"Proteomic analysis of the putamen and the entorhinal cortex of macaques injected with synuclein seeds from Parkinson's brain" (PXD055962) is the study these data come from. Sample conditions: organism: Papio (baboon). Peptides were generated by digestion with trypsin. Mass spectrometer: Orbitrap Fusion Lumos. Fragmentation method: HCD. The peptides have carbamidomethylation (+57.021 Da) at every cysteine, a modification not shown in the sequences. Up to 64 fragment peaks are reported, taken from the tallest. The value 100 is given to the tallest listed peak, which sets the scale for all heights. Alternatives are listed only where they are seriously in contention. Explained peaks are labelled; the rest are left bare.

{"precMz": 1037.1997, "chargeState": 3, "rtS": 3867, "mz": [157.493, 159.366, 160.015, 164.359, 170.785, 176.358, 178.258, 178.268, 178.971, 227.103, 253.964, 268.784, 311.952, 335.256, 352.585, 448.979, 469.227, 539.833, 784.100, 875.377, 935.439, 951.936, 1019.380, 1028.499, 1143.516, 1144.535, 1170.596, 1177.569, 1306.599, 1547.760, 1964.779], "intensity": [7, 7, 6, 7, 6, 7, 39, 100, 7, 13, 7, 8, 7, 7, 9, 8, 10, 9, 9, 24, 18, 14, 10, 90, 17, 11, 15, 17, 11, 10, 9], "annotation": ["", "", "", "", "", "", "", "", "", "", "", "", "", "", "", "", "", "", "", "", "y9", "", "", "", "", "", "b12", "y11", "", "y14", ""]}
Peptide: TVSSAAAEKEPVPVPVQEIEIDSTTELGGR
Estimated confidence: 60%
Alternative assignments: something else [40%]